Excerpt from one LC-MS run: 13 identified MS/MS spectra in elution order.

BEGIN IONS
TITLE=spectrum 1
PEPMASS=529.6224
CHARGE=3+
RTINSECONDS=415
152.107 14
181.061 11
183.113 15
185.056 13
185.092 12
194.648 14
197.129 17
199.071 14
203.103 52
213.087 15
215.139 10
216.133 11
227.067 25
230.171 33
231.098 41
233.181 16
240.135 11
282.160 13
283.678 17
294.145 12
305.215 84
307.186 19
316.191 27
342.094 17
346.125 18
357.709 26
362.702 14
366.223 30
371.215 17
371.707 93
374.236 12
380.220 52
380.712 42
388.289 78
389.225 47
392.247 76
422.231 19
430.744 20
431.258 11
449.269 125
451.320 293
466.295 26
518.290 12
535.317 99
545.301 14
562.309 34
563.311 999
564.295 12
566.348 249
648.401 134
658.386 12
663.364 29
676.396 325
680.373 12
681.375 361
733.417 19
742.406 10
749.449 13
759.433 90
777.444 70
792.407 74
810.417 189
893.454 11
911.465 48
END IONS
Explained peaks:
451.320 y1 +K[TMTpro]
566.348 y2 +D
283.678 y2^2+
681.375 y3 +D
810.417 y4 +E
911.465 y5 +T
392.247 b1 +[TMTpro]-S
449.269 b2 +G
563.311 b3 +N
676.396 b4 +L
777.444 b5 +T
663.364 y3-H2O
792.407 y4-H2O
893.454 y5-H2O
431.258 b2-H2O
545.301 b3-H2O
658.386 b4-H2O
759.433 b5-H2O
535.317 a3
648.401 a4
749.449 a5
197.129 int(LT-H2O)
203.103 int(TE-CO)
213.087 int(TE-H2O)
215.139 int(LT)
231.098 int(TE)
346.125 int(TED)
305.215 cleaved tag
Possible sequences:
#1 [TMTpro]-SGNLTEDDK[TMTpro] [0.99]
Residues the ladder does not order: none

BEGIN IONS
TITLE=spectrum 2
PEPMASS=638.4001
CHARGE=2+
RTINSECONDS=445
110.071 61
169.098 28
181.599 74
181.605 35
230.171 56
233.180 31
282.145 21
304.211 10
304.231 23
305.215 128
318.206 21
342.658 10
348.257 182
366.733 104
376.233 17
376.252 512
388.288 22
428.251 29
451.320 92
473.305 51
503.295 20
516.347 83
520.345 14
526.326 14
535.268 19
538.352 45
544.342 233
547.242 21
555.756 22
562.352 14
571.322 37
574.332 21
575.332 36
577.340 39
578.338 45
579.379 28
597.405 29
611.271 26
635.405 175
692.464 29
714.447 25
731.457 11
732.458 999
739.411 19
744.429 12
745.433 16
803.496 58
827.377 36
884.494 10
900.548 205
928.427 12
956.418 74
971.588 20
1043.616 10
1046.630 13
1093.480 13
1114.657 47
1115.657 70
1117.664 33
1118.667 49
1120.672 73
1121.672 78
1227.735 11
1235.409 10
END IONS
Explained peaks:
451.320 y1 +K[TMTpro]
538.352 y2 +S
635.405 y3 +P
732.458 y4 +P
366.733 y4^2+
803.496 y5 +A
900.548 y6 +P
376.252 b1 +[TMTpro]-A
473.305 b2 +P
544.342 b3 +A
520.345 y2-H2O
714.447 y4-H2O
526.326 b3-H2O
348.257 a1
516.347 a3
169.098 int(PA)
282.145 int(PPS)
305.215 cleaved tag
Possible sequences:
#1 [TMTpro]-APAPPSK[TMTpro] [0.98]
Residues the ladder does not order: none

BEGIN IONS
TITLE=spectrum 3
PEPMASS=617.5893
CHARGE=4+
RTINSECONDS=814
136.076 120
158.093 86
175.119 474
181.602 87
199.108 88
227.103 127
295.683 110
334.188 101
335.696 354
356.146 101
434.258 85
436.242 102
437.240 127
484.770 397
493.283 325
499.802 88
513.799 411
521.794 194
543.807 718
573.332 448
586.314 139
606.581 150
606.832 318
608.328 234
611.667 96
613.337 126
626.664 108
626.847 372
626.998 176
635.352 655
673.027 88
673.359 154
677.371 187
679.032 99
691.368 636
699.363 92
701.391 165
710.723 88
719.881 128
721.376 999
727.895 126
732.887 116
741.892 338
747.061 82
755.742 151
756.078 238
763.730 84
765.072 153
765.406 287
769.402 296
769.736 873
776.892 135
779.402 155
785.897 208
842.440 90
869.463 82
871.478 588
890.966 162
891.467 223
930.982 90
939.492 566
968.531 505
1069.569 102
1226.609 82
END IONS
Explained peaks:
175.119 y1 +R
635.352 y5
493.283 y8^2+ +PPR
543.807 y9^2+ +T
608.328 y10^2+ +E
721.376 y12^2+ +PE
785.897 y13^2+ +E
842.440 y14^2+ +I
890.966 y15^2+ +P
939.492 y16^2+ +P
626.664 y16^3+
434.258 b1 +[TMTpro]-E
295.683 b2^2+ +R
513.799 b6^2+
626.847 b8^2+ +PE
691.368 b9^2+ +E
741.892 b10^2+ +T
611.667 b13^3+ +PPR
673.027 b15^3+ +PS
710.723 b16^3+ +L
765.072 b17^3+ +Y
158.093 y1-NH3
871.478 y7-NH3
436.242 y7-NH3^2+
968.531 y8-NH3
484.770 y8-NH3^2+
776.892 y13-H2O^2+
930.982 y16-NH3^2+
573.332 b2-NH3
335.696 b3-NH3^2+
732.887 b10-H2O^2+
613.337 p-NH3^4+
199.108 int(TP)
227.103 int(EP)
356.146 int(EPE)
437.240 int(PPIE)
136.076 immonium Y
626.998 y16^3+ isotope
673.359 b15^3+ isotope
765.406 b17^3+ isotope
891.467 y15^2+ isotope
Possible sequences:
#1 [TMTpro]-ERPPIEPEETPPRPSLYR [0.99]
Residues the ladder does not order: P7-E8, P11-R13, P14-S15

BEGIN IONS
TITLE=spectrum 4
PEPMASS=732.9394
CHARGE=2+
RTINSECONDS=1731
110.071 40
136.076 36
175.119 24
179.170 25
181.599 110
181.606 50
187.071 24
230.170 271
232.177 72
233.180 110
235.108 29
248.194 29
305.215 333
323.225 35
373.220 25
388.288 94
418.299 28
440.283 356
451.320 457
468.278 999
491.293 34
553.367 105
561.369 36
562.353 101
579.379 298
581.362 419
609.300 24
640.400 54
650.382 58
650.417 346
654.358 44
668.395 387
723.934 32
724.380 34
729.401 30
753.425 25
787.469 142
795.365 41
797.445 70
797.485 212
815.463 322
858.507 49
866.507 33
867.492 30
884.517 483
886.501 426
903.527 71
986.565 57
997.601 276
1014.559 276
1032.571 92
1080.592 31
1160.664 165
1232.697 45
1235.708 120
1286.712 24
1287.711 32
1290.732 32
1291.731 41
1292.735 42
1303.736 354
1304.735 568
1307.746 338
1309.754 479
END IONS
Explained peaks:
451.320 y1 +K[TMTpro]
579.379 y2 +Q
650.417 y3 +A
797.485 y4 +F
884.517 y5 +S
997.601 y6 +I
468.278 b1 +[TMTpro]-Y
581.362 b2 +I
668.395 b3 +S
815.463 b4 +F
886.501 b5 +A
1014.559 b6 +Q
561.369 y2-H2O
562.353 y2-NH3
866.507 y5-H2O
867.492 y5-NH3
650.382 b3-H2O
797.445 b4-H2O
440.283 a1
553.367 a2
640.400 a3
787.469 a4
858.507 a5
986.565 a6
723.934 p-H2O^2+
235.108 int(SF)
136.076 immonium Y
305.215 cleaved tag
Possible sequences:
#1 [TMTpro]-YISFAQK[TMTpro] [0.99]
Residues the ladder does not order: none

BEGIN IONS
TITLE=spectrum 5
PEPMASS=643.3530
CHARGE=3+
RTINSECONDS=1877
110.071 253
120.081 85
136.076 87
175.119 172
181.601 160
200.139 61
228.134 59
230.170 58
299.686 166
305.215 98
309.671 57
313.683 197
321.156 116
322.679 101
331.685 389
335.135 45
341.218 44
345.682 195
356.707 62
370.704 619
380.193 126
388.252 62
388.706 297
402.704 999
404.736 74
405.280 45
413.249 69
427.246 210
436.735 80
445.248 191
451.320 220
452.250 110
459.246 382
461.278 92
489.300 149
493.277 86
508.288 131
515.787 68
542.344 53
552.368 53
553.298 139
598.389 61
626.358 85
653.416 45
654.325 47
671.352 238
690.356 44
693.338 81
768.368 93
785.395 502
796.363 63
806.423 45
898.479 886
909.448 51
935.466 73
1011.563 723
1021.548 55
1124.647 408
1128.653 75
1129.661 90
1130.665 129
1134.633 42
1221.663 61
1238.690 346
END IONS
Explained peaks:
175.119 y1 +R
508.288 y4 +GLY
671.352 y5 +Y
785.395 y6 +N
898.479 y7 +L
1011.563 y8 +L
1124.647 y9 +L
1238.690 y10 +N
452.250 b1 +[TMTpro]-M[Oxidation]
553.298 b2 +T
690.356 b3 +H
345.682 b3^2+
402.704 b4^2+ +N
459.246 b5^2+ +L
515.787 b6^2+ +L
321.156 y2-NH3
654.325 y5-NH3
768.368 y6-NH3
1221.663 y10-NH3
489.300 b2-CH4SO
626.358 b3-CH4SO
200.139 int(NL-CO)
228.134 int(NL)
335.135 int(NYG)
341.218 int(NLL)
110.071 immonium H
136.076 immonium Y
305.215 cleaved tag
Possible sequences:
#1 [TMTpro]-M[Oxidation]THNLLLNYGLYR [0.99]
Residues the ladder does not order: G10-Y12

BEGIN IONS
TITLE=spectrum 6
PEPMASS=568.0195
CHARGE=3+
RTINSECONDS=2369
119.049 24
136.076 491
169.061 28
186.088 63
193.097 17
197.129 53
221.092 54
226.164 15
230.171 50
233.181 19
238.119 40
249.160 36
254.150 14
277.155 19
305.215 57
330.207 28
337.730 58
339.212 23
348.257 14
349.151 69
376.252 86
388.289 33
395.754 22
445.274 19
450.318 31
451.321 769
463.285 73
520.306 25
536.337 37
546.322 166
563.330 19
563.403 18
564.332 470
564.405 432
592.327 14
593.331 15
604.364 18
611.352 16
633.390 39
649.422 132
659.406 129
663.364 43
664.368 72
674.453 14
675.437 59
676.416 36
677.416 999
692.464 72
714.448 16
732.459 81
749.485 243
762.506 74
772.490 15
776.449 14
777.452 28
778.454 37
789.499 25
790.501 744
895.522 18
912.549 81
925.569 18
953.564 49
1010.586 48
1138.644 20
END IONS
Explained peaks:
451.321 y1 +K[TMTpro]
226.164 y1^2+
564.405 y2 +L
692.464 y3 +Q
749.485 y4 +G
912.549 y5 +Y
376.252 b1 +[TMTpro]-A
463.285 b2 +S
564.332 b3 +T
677.416 b4 +L
790.501 b5 +L
953.564 b6 +Y
1010.586 b7 +G
1138.644 b8 +Q
674.453 y3-H2O
675.437 y3-NH3
732.459 y4-NH3
895.522 y5-NH3
445.274 b2-H2O
546.322 b3-H2O
659.406 b4-H2O
772.490 b5-H2O
348.257 a1
536.337 a3
649.422 a4
762.506 a5
925.569 a6
186.088 int(GQ)
193.097 int(YG-CO)
221.092 int(YG)
249.160 int(LY-CO)
277.155 int(LY)
349.151 int(YGQ)
136.076 immonium Y
305.215 cleaved tag
Possible sequences:
#1 [TMTpro]-ASTLLYGQLK[TMTpro] [0.99]
Residues the ladder does not order: none

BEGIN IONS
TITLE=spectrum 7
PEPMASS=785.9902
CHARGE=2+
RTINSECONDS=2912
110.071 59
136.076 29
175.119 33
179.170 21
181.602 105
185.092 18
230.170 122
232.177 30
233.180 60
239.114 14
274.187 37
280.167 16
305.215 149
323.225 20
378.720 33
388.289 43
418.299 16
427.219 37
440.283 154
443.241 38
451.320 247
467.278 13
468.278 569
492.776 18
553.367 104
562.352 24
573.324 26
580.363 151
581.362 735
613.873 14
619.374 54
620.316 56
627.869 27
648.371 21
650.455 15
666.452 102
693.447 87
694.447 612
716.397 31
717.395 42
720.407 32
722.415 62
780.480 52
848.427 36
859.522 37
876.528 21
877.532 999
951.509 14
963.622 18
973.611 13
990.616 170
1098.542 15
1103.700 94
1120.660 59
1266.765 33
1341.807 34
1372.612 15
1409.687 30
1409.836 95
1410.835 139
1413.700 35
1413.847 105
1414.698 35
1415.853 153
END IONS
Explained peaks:
451.320 y1 +K[TMTpro]
580.363 y2 +E
693.447 y3 +L
780.480 y4 +S
877.532 y5 +P
990.616 y6 +L
1103.700 y7 +L
468.278 b1 +[TMTpro]-Y
581.362 b2 +L
694.447 b3 +L
1120.660 b7
562.352 y2-H2O
859.522 y5-H2O
973.611 b6-H2O
440.283 a1
553.367 a2
666.452 a3
185.092 int(PS)
427.219 int(PSLE)
136.076 immonium Y
305.215 cleaved tag
Possible sequences:
#1 [TMTpro]-YLLPSLEK[TMTpro] [0.99]
Residues the ladder does not order: none

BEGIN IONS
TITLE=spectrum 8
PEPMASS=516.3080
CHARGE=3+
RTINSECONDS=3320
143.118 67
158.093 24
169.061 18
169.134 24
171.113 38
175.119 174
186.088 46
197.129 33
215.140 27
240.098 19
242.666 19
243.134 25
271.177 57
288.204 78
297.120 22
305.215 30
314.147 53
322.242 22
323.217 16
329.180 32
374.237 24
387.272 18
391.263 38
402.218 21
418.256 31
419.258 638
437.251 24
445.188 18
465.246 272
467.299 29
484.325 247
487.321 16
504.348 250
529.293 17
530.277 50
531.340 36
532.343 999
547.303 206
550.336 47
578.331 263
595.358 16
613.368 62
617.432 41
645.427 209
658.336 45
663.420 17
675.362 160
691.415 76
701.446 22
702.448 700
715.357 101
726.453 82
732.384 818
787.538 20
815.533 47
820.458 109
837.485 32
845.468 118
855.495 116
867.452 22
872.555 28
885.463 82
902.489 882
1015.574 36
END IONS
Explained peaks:
175.119 y1 +R
288.204 y2 +L
547.303 y4 +QM
675.362 y5 +Q
732.384 y6 +G
845.468 y7 +L
902.489 y8 +G
1015.574 y9 +L
419.258 b1 +[TMTpro]-N
532.343 b2 +L
645.427 b3 +L
702.448 b4 +G
815.533 b5 +L
872.555 b6 +G
158.093 y1-NH3
271.177 y2-NH3
402.218 y3-NH3
529.293 y4-H2O
530.277 y4-NH3
658.336 y5-NH3
715.357 y6-NH3
885.463 y8-NH3
391.263 a1
504.348 a2
617.432 a3
787.538 a5
143.118 int(LG-CO)
171.113 int(LG)
186.088 int(GQ)
314.147 int(GQQ)
445.188 int(GQQM)
305.215 cleaved tag
Possible sequences:
#1 [TMTpro]-NLLGLGQQMLR [0.99]
Residues the ladder does not order: Q8-M9

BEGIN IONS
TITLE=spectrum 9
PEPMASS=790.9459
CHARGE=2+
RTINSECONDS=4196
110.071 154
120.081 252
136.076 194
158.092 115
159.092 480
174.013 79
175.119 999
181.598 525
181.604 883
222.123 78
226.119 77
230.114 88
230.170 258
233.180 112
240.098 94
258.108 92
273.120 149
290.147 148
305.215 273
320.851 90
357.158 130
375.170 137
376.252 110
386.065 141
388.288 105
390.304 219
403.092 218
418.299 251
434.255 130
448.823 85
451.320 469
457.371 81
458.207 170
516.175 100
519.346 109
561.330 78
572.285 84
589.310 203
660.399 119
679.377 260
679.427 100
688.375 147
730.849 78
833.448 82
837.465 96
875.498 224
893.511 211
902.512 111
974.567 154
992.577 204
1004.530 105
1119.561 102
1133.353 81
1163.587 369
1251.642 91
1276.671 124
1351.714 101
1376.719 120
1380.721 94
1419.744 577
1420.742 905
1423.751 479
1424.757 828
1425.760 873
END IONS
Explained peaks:
175.119 y1 +R
290.147 y2 +D
589.310 y4 +WL
688.375 y5 +V
902.512 y7 +LT
1163.587 y9 +TC[Carbamidomethyl]
418.299 b1 +[TMTpro]-L
519.346 b2 +T
679.377 b3 +C[Carbamidomethyl]
893.511 b5 +LT
992.577 b6 +V
158.092 y1-NH3
273.120 y2-NH3
572.285 y4-NH3
875.498 b5-H2O
974.567 b6-H2O
390.304 a1
357.158 int(TC[Carbamidomethyl]L-H2O)
375.170 int(TC[Carbamidomethyl]L)
159.092 immonium W
305.215 cleaved tag
Possible sequences:
#1 [TMTpro]-LTC[Carbamidomethyl]LTVWLDR [0.99]
Residues the ladder does not order: L4-T5, W7-L8

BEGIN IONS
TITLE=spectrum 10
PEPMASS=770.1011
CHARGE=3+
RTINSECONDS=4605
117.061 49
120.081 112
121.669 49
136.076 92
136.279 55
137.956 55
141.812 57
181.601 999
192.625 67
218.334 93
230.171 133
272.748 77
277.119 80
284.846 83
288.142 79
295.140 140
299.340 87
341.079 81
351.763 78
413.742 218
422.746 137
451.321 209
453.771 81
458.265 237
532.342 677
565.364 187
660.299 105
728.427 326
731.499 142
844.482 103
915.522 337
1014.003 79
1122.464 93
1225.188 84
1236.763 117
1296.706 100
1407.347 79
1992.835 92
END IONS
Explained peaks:
451.321 y1 +K[TMTpro]
565.364 y2 +N
728.427 y3 +Y
532.342 b3 +[TMTpro]-GGL
844.482 b6 +PSQ
915.522 b7 +A
660.299 int(PSQAFE)
120.081 immonium F
136.076 immonium Y
Possible sequences:
#1 [TMTpro]-GGLPSQAFEYILYNK[TMTpro] [0.90]
Residues the ladder does not order: G1-L3, P4-Q6, F8-L12

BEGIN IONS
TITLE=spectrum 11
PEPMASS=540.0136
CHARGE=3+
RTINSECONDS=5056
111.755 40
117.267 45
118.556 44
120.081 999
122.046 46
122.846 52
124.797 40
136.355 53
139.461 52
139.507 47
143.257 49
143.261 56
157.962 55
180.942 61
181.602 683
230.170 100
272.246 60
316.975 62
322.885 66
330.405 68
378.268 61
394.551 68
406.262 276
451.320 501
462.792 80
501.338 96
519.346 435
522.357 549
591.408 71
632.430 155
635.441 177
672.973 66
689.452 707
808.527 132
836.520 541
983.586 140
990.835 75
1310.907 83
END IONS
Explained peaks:
451.320 y1 +K[TMTpro]
522.357 y2 +A
635.441 y3 +L
406.262 b1 +[TMTpro]-T
519.346 b2 +L
632.430 b3 +I
689.452 b4 +G
836.520 b5 +F
983.586 b6 +F
501.338 b2-H2O
378.268 a1
808.527 a5
120.081 immonium F
Possible sequences:
#1 [TMTpro]-TLIGFFLAK[TMTpro] [0.99]
Residues the ladder does not order: none

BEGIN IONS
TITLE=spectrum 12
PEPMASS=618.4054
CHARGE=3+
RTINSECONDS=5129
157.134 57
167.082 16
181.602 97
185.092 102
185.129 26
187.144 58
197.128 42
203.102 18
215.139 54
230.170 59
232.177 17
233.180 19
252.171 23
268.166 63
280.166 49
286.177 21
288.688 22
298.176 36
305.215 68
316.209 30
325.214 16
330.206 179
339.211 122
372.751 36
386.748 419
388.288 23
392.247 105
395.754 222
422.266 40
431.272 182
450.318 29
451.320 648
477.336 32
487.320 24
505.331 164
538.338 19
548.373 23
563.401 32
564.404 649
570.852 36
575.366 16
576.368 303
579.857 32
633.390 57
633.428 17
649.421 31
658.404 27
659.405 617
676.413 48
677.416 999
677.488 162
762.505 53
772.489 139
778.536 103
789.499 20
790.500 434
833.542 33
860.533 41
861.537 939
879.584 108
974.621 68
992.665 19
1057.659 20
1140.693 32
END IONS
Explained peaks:
451.320 y1 +K[TMTpro]
564.404 y2 +L
677.488 y3 +L
778.536 y4 +T
879.584 y5 +T
992.665 y6 +I
392.247 b1 +[TMTpro]-S
505.331 b2 +I
576.368 b3 +A
677.416 b4 +T
790.500 b5 +L
861.537 b6 +A
974.621 b7 +I
487.320 b2-H2O
659.405 b4-H2O
772.489 b5-H2O
1057.659 b8-H2O
477.336 a2
548.373 a3
649.421 a4
762.505 a5
833.542 a6
157.134 int(IA-CO)
185.092 int(TT-H2O)
185.129 int(IA)
187.144 int(TL-CO)
197.128 int(TL-H2O)
203.102 int(TT)
215.139 int(TL)
268.166 int(IAT-H2O)
286.177 int(IAT)
305.215 cleaved tag
Possible sequences:
#1 [TMTpro]-SIATLAITTLLK[TMTpro] [0.99]
Residues the ladder does not order: none

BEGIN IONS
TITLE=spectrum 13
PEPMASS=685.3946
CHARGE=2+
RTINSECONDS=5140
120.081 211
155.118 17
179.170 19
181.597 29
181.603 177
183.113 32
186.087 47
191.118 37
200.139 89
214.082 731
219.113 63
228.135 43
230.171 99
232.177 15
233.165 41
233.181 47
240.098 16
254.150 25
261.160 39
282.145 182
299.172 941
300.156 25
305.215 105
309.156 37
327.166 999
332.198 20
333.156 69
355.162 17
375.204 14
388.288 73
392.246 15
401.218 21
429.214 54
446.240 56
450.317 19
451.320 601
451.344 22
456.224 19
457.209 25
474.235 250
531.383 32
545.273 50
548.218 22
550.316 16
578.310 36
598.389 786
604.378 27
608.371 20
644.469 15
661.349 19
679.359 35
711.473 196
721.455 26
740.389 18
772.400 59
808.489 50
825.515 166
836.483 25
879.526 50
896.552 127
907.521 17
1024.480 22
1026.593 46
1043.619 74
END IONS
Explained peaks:
451.320 y1 +K[TMTpro]
598.389 y2 +F
711.473 y3 +L
825.515 y4 +N
896.552 y5 +A
1043.619 y6 +F
214.082 b2 +[Acetyl]-GN
327.166 b3 +I
474.235 b4 +F
545.273 b5 +A
772.400 b7 +NL
808.489 y4-NH3
879.526 y5-NH3
1026.593 y6-NH3
309.156 b3-H2O
456.224 b4-H2O
457.209 b4-NH3
186.087 a2
299.172 a3
446.240 a4
191.118 int(FA-CO)
200.139 int(NI-CO)
219.113 int(FA)
228.135 int(NI)
233.165 int(IF-CO)
261.160 int(IF)
332.198 int(IFA)
333.156 int(FAN)
375.204 int(NIF)
120.081 immonium F
305.215 cleaved tag
Possible sequences:
#1 [Acetyl]-GNIFANLFK[TMTpro] [0.99]
Residues the ladder does not order: G1-N2

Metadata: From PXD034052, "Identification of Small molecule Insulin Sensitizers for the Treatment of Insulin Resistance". The sample under study is from Mus musculus. Reduction, alkylation, SP3 cleanup, trypsin/Lys-C digestion, TMTpro-16plex labelling, pooling, basic pH reverse-phase fractionation (24 fractions, 12 analysed), stage-tip desalting, LC-MS/MS on Orbitrap Eclipse. The sample: multiplex: pooled TMTpro-16plex channels of mixed experimental conditions. The digest was prepared with trypsin. The mass spectrometer used was Orbitrap Eclipse, with HCD as the fragmentation method.